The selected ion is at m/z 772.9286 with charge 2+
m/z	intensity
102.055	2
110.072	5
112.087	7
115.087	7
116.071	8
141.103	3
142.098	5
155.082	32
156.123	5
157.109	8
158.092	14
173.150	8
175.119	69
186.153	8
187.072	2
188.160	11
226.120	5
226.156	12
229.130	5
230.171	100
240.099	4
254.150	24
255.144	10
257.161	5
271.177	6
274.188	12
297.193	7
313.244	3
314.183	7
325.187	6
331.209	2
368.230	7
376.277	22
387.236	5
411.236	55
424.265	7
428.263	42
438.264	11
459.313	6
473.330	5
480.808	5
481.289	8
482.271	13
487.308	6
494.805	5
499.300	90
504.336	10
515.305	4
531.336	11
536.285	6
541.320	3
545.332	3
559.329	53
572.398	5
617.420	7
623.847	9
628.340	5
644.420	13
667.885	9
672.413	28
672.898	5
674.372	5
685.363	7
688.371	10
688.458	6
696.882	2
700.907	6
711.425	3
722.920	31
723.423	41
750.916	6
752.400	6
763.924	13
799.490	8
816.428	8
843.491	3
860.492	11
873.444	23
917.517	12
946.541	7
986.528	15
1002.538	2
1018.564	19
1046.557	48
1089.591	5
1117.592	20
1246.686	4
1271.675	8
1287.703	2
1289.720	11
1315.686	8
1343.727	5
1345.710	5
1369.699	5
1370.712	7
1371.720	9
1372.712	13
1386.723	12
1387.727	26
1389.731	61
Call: [TMT6plex]-TK[Succinyl]LTSGEAPGVR, 0.90
Mods: a TMT 6/10/11-plex tag on the N-terminus and succinylation on K2; Calculated mass: 1543.8409 Da; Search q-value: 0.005; From protein: Titin (Ttn, A2ASS6); Residues the ladder does not order: T1-K2, T4-S5
Interpreted peaks: 175.12 is y1 | 274.19 is y2 | 331.21 is y3 | 428.26 is y4 | 499.30 is y5 | 628.34 is y6 | 685.36 is y7 | 873.44 is y9 | 986.53 is y10 | 559.33 is b2 | 672.41 is b3 | 860.49 is b5 | 917.52 is b6 | 1046.56 is b7 | 1117.59 is b8 | 1271.68 is b10 | 157.11 is y1-18 | 158.09 is y1-17 | 257.16 is y2-17 | 314.18 is y3-17 | 411.24 is y4-17 | 482.27 is y5-17 | 541.32 is b2-18 | 531.34 is a2 | 644.42 is a3 | 1018.56 is a7 | 763.92 is prec-18(2+) | 155.08 is internal PG | 187.07 is internal GE | 226.12 is internal APG | 254.15 is internal PGV | 325.19 is internal APGV | 102.06 is imm E | 112.09 is imm R-17 | 230.17 is cleaved tag

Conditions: The material is from Mus musculus. Sample details: strain: C57BL/6 background; material: tibialis anterior muscle; health: mixed: healthy and Duchenne muscular dystrophy models; multiplexed genotypes: wild type, mdx, mdx52 (3 mice each); fraction: IEF fraction 48. Peptides were produced with trypsin as the protease. MS2 spectra: HCD, acquired on Q Exactive.